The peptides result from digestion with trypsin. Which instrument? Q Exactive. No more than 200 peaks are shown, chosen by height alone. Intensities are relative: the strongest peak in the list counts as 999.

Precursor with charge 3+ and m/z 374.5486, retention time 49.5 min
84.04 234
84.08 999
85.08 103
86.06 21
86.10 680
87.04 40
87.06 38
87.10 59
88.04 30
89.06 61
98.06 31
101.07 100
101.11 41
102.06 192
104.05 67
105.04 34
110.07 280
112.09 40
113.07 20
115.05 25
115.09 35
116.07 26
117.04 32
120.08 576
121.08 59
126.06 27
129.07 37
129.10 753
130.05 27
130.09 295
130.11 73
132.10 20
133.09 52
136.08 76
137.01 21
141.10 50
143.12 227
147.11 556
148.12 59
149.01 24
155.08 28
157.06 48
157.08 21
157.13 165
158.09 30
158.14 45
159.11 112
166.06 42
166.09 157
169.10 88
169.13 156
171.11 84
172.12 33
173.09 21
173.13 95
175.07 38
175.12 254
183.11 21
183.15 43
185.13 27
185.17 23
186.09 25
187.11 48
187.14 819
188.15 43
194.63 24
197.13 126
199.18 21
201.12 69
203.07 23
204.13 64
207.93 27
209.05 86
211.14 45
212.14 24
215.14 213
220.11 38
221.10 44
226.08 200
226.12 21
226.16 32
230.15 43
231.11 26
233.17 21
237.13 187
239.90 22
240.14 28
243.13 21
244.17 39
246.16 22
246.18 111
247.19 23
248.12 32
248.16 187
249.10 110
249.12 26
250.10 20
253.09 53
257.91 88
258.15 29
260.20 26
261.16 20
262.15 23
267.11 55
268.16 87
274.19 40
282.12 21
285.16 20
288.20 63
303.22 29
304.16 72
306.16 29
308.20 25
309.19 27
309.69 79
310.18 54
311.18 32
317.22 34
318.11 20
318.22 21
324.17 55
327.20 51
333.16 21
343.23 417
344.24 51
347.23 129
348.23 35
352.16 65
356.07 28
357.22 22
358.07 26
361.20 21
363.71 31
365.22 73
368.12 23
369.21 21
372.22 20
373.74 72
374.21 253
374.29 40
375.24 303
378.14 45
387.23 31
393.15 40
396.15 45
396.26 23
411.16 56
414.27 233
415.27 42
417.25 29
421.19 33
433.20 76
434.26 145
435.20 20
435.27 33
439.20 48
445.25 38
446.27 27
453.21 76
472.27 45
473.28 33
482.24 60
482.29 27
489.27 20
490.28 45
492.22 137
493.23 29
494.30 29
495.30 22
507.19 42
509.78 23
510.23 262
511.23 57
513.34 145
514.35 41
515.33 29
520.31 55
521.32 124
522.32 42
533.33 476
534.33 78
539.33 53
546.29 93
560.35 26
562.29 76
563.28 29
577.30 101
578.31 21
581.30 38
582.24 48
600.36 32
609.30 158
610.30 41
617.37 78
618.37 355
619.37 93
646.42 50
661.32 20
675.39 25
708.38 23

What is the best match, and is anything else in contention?
VHDSAVVAPVK - high, 99%

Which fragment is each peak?
* 84.08 = immonium K-NH3
* 85.08 = immonium K-NH3 isotope
* 88.04 = immonium D
* 101.11 = immonium K
* 110.07 = immonium H
* 129.10 = y1-H2O
* 130.09 = y1-NH3
* 130.11 = y1-H2O isotope
* 147.11 = y1
* 148.12 = y1 isotope
* 172.12 = y3++
* 237.13 = b2
* 240.14 = internal SAV-H2O
* 246.18 = y2
* 247.19 = y2 isotope
* 258.15 = internal SAV
* 268.16 = internal VAP
* 324.17 = a3
* 343.23 = y3
* 344.24 = y3 isotope
* 352.16 = b3
* 411.16 = internal HDSA
* 414.27 = y4
* 415.27 = y4 isotope
* 439.20 = b4
* 492.22 = b5-H2O
* 510.23 = b5
* 511.23 = b5 isotope
* 513.34 = y5
* 581.30 = a6
* 609.30 = b6
* 610.30 = b6 isotope